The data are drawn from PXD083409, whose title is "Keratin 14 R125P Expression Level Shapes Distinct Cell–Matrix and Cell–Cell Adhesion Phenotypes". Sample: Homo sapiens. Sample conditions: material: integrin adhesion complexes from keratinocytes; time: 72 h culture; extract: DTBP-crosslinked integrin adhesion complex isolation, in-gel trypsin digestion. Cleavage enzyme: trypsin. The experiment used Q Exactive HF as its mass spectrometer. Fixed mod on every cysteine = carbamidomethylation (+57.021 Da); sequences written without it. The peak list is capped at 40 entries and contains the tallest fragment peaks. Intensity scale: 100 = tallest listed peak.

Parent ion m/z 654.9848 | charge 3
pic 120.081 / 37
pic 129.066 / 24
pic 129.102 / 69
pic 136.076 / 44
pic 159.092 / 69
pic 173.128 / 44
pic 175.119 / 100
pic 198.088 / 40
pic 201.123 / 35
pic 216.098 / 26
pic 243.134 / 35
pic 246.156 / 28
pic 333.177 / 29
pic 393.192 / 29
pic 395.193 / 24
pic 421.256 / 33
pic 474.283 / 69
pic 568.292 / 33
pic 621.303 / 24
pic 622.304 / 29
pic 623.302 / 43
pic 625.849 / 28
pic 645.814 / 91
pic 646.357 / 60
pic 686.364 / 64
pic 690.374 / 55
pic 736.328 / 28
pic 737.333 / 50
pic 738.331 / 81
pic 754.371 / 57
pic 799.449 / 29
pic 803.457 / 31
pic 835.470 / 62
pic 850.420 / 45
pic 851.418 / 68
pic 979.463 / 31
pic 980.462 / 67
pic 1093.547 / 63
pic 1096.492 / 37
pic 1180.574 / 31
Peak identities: F immonium 120.081, W immonium 159.092, y1 175.119, b4 421.256, y4 568.292, y5-CH4SO 690.374, y5 754.371, y6-CH4SO 803.457, y7-NH3 979.463, b10 1096.492
Ranked matches:
1. IGLHSDSQEELWM[+15.9949]FVR - 90%
Mods: oxidation on M13
Chemical formula: C87H131N23O27S
Precursor error: +1.0 ppm
Bonds covered: 5 of 15
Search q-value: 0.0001
Species: Homo sapiens
Measured neutral mass: 1961.933 Da
Order not shown by the fragments: I1-H4, S5-E10, M13-V15